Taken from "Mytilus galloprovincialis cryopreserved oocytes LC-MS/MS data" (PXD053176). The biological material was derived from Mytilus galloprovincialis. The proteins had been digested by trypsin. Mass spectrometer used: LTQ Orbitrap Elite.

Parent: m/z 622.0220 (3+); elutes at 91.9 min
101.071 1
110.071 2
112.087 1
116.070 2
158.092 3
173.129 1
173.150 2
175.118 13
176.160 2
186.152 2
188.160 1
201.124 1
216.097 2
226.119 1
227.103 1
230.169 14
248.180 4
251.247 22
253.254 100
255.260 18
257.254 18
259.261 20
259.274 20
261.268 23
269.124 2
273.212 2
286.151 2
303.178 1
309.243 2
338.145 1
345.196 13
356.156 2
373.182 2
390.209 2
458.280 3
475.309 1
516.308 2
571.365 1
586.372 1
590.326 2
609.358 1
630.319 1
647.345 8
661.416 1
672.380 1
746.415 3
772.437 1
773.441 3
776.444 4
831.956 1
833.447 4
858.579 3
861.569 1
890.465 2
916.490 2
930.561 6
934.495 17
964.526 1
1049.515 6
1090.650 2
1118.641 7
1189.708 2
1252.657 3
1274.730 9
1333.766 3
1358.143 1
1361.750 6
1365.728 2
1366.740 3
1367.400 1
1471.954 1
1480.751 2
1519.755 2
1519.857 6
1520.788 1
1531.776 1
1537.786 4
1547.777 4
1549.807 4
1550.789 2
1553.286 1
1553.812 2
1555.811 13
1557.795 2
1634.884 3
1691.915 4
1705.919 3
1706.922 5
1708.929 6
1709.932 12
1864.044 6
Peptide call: [+229.1629]-DIK[+229.1629]DTSVGSLSQR (prob. 0.99)
PTMs: a TMT 6/10/11-plex tag on the N-terminus and a TMT 6/10/11-plex tag on K3 | Chemical formula: C73[13C]8H140N20[15N]2O27 | Calculated mass: 1863.0467 Da | Matched intensity: 30% | Bonds covered: 12 of 12 | Taxon: Mytilus galloprovincialis | Residues whose order the peaks leave open: none
Peak identities: 101.071 = Q immonium; 112.087 = R-NH3 immonium; 158.092 = y1-NH3; 175.118 = y1; 230.169 = tag ion; 286.151 = y2-NH3; 303.178 = y2; 345.196 = b1; 373.182 = y3-NH3; 390.209 = y3; 458.280 = b2; 516.308 = b5++; 586.372 = IK[+229.1629]D internal; 590.326 = y5; 609.358 = b7++; 630.319 = y6-NH3; 647.345 = y6; 672.380 = b9-H2O++; 746.415 = y7; 772.437 = b11-H2O++; 833.447 = y8; 916.490 = y9-H2O; 930.561 = b4; 934.495 = y9; 1049.515 = y10; 1090.650 = a6; 1118.641 = b6; 1274.730 = b8; 1333.766 = a9; 1361.750 = b9; 1519.857 = y12; 1864.044 = prec